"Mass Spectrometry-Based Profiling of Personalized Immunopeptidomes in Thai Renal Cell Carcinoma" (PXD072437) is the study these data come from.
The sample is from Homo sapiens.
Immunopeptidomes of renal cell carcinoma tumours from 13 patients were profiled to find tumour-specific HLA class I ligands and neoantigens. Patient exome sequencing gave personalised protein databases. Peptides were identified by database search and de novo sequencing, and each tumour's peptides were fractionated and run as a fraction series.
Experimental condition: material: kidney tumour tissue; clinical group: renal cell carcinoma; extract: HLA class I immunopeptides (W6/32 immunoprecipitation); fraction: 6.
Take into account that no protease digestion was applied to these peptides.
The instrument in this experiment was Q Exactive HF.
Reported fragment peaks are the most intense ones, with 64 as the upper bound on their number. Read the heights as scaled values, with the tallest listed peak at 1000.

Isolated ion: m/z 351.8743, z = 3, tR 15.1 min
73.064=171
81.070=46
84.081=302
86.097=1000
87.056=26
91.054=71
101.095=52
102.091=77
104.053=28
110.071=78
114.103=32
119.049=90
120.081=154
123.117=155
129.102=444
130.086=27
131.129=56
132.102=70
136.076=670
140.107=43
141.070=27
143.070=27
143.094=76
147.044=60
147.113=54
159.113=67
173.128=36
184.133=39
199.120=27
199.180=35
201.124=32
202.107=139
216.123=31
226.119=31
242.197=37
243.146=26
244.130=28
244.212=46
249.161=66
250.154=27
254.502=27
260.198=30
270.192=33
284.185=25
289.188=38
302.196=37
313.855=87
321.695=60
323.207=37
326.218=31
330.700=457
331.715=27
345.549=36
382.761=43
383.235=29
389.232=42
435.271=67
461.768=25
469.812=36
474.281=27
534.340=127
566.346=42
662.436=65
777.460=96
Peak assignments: 132.102 = y1 +L | 435.271 = y3 +RF | 534.340 = y4 +V | 662.436 = y5 +K | 777.460 = y6 +D | 389.232 = y6++ | 323.207 = y5-NH3++ | 249.161 = a2 | 244.130 = DK internal | 84.081 = immonium K-NH3 | 86.097 = immonium L/I | 120.081 = immonium F | 136.076 = immonium Y
Likeliest peptide: YIDKVRFL
Chance of being right: 0.99
Competing matches: none in contention
Modified residues: none; Matched intensity: 45%; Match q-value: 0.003; Species: Homo sapiens; Observed mass: 1052.601 Da; Order not fixed by the main ion series: Y1-I2, R6-F7